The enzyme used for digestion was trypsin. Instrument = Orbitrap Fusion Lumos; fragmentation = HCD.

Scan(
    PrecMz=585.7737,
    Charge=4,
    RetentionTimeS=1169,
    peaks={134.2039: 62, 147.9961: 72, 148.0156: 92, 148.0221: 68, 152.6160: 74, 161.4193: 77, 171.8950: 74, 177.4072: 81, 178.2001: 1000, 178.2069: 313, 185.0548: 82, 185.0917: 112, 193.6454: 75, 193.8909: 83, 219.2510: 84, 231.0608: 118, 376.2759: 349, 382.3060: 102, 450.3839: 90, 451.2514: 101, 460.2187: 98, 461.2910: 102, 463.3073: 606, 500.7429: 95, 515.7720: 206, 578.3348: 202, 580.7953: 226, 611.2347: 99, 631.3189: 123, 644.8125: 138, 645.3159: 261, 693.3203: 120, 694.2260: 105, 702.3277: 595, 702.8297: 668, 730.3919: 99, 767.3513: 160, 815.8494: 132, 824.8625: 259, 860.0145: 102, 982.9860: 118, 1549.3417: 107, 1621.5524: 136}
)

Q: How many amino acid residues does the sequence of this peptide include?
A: 15 residues in total.

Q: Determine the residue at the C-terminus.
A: The residue is lysine (K).

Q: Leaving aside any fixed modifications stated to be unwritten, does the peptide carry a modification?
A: Yes. On the peptide: a TMT 6/10/11-plex tag on K2 and a TMT 6/10/11-plex tag on K15.

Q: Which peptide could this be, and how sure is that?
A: RK(tmt)EEEEEEDEDDDSK(tmt)
Posterior probability: 0.99

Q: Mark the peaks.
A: 376.2759 is y1 | 451.2514 is b5^2+ | 460.2187 is y6-18^2+ | 463.3073 is y2 | 515.7720 is b6^2+ | 578.3348 is y3 | 644.8125 is b8^2+ | 693.3203 is b9-18^2+ | 702.3277 is b9^2+ | 702.8297 is b9^2+ iso1 | 815.8494 is b11-17^2+

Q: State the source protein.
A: Chromodomain-helicase-DNA-binding protein 4 (Chd4, Q6PDQ2), residues 125 to 139.

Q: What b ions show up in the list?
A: b5, b6, b8 and b9.

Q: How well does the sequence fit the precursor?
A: With a calculated m/z of 585.7736, the error comes to +0.1 ppm.